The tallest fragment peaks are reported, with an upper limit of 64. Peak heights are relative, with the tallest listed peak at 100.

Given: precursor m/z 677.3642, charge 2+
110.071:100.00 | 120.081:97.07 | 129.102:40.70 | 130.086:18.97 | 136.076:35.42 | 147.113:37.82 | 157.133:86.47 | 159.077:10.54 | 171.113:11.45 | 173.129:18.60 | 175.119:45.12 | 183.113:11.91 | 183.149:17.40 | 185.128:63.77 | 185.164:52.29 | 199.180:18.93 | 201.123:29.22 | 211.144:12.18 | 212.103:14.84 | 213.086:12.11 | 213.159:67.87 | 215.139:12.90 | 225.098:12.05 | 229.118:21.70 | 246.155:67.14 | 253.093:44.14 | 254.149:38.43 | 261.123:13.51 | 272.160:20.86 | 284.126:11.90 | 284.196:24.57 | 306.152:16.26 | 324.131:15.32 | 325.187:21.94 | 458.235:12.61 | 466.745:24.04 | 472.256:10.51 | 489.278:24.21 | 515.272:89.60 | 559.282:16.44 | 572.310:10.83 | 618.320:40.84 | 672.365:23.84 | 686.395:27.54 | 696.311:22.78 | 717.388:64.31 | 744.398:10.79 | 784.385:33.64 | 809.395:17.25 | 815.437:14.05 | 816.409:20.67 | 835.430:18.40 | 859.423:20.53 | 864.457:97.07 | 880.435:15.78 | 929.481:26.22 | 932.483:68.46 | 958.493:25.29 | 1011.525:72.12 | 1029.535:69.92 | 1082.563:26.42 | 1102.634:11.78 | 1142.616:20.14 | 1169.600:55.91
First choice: ALSAFFVENSLR
Est. probability: 99%
Not ruled out: -
Molecular formula: C62H96N16O18; Calculated mass: 1352.7089 Da; Precursor mass error: +3.7 ppm; Explained intensity: 36%; Cleavages seen: 8 of 11; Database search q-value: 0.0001; Protein's organism: Mus musculus
Fragment ions: 120.081 [imm F] | 157.133 [a2+] | 175.119 [y1+] | 185.128 [b2+] | 254.149 [b3-H2O+] | 272.160 [b3+] | 325.187 [b4-H2O+] | 472.256 [b5-H2O+] | 489.278 [y4+] | 618.320 [y5+] | 717.388 [y6+] | 864.457 [y7+] | 1011.525 [y8+] | 1082.563 [y9+] | 1169.600 [y10+]

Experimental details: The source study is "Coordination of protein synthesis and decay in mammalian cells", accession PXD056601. In terms of species, the sample is from Mus musculus. The sample was digested using trypsin. Acquired on Orbitrap Exploris 480 with HCD.